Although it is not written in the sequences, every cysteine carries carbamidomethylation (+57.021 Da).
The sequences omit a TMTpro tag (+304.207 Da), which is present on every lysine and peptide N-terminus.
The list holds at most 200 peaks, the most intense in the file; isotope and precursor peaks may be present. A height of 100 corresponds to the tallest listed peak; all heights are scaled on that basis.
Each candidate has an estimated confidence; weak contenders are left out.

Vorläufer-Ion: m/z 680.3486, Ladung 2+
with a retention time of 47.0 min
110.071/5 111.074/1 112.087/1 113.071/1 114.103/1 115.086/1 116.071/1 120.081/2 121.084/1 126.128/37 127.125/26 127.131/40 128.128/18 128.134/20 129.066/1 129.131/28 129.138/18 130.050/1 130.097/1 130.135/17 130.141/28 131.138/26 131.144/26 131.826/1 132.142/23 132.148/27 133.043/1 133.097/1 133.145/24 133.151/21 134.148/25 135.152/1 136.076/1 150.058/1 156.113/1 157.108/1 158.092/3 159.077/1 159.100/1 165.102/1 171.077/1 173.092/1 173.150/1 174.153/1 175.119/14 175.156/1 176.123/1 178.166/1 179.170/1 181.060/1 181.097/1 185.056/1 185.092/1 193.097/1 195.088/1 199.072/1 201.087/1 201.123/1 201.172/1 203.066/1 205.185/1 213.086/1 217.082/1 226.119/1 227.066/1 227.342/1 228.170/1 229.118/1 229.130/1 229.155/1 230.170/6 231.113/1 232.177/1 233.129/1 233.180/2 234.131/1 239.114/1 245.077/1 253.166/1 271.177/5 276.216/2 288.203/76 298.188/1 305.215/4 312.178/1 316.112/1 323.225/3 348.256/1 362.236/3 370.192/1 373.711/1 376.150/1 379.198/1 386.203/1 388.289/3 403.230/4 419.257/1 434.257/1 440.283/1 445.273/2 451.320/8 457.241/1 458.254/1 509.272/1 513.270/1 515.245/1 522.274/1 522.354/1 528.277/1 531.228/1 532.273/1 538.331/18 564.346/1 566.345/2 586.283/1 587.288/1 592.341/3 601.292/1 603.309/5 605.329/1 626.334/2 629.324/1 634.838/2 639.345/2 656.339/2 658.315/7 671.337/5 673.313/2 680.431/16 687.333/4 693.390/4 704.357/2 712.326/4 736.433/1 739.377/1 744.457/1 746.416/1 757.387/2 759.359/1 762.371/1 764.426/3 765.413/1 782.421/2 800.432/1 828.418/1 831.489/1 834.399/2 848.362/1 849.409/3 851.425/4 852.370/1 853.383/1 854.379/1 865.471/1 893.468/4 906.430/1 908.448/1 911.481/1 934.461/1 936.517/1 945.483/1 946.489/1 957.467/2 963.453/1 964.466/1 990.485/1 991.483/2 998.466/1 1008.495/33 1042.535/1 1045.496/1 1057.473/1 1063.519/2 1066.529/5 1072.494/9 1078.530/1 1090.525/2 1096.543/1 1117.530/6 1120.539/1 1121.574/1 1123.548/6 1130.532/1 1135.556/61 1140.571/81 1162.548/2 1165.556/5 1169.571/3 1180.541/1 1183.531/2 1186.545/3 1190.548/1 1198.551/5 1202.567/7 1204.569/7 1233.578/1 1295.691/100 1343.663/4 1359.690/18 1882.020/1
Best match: GM(ox)FTAEDLR
Confidence: 99%
Formula: C52[13C]7H95N13[15N]2O19S | Precursor mass error: +0.1 ppm | Bond coverage: 8 of 8 | Precursor neutral mass: 1358.683 Da
Fragment assignments:
mz,ion
112.09,imm. R-NH3
120.08,imm. F
121.08,imm. F isotope
126.13,tag reporter
127.13,tag reporter
127.13,tag reporter
128.13,tag reporter
128.13,tag reporter
129.13,tag reporter
129.14,tag reporter
130.14,tag reporter
130.14,tag reporter
131.14,tag reporter
131.14,tag reporter
132.14,tag reporter
132.15,tag reporter
133.15,tag reporter
133.15,tag reporter
134.15,tag reporter
135.15,tag reporter
157.11,y1-H2O
158.09,y1-NH3
175.12,y1
176.12,y1 isotope
271.18,y2-NH3
288.20,y2
305.22,intact tag
316.11,internal AED
362.24,b1
386.20,y3-NH3
403.23,y3
445.27,b2-CH4SO
509.27,b2
515.25,y4-NH3
532.27,y4
586.28,y5-NH3
592.34,b3-CH4SO
603.31,y5
656.34,b3
671.34,precursor-H2O++
687.33,y6-NH3
693.39,b4-CH4SO
704.36,y6
739.38,b4-H2O
757.39,b4
764.43,b5-CH4SO
800.43,a5
828.42,b5
834.40,y7-NH3
851.43,y7
893.47,b6-CH4SO
934.46,y8-CH4SO
957.47,b6
998.47,y8
1008.50,b7-CH4SO
1072.49,b7
1121.57,b8-CH4SO
1359.69,precursor

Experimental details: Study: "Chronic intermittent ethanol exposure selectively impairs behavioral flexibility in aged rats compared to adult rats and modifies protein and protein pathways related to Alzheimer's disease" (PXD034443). Source species: Rattus norvegicus. The sample: material: hippocampus; time: young adult (8 weeks old at start); tmt mix: ethanol gavage and water gavage rats; fraction: 17. The sample was digested using trypsin. MS/MS acquired on Q Exactive HF.